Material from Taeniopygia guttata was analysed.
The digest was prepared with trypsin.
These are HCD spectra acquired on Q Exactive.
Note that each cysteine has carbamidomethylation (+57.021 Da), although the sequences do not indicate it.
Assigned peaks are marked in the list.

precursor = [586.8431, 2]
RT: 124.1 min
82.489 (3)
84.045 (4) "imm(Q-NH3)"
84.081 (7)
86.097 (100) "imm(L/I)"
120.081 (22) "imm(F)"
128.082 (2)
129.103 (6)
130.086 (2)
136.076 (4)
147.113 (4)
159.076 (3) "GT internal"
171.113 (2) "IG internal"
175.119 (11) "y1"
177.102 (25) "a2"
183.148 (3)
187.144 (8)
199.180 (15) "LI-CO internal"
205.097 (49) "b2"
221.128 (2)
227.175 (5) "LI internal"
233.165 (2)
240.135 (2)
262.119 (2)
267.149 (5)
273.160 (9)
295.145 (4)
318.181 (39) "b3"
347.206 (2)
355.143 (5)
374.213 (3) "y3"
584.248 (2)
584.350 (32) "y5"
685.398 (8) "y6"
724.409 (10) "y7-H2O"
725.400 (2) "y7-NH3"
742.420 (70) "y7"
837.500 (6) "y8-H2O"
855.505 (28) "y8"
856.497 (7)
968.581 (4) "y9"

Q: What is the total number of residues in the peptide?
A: Residue count: 11.

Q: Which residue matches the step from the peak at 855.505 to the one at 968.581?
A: Difference 113.076, in line with leucine or isoleucine (L/I) (residue mass 113.084).

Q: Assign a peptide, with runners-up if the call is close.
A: GFLIGTPLAQR
ID confidence: 0.99

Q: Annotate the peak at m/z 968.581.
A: What appears at m/z 968.581 is y9, namely the last 9 residues (LIGTPLAQR), charge 1+.

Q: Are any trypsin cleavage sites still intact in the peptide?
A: Missed sites: 0.